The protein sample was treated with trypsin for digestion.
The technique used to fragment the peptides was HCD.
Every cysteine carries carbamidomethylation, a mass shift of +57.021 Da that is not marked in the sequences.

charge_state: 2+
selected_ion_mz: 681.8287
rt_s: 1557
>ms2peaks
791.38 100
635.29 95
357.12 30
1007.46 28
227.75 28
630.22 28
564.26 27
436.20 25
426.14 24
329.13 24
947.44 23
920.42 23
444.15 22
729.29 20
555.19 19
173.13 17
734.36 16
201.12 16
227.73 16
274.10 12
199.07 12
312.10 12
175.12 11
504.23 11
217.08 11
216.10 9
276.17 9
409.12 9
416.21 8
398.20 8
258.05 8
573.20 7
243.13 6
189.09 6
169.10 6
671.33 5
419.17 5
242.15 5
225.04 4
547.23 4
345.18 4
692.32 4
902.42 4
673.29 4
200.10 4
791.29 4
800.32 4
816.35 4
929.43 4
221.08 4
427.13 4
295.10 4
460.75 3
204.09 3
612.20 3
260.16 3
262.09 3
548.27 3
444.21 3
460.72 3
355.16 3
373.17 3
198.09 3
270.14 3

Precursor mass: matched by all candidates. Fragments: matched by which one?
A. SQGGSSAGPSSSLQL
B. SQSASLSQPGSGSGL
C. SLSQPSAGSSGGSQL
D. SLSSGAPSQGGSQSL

It's C: SLSQPSAGSSGGSQL.

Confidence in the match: 0.99
Fragment matches:
| m/z | ion |
|---|---|
| 173.13 | a2 |
| 198.09 | internal SAG-H2O |
| 201.12 | b2 |
| 216.10 | internal SAG |
| 242.15 | y2-H2O |
| 243.13 | y2-NH3 |
| 260.16 | y2 |
| 270.14 | b3-H2O |
| 398.20 | b4-H2O |
| 416.21 | b4 |
| 444.21 | y5-NH3 |
| 548.27 | y6 |
| 635.29 | y7 |
| 671.33 | b7 |
| 692.32 | y8 |
| 902.42 | b10 |
| 929.43 | y11-H2O |
| 947.44 | y11 |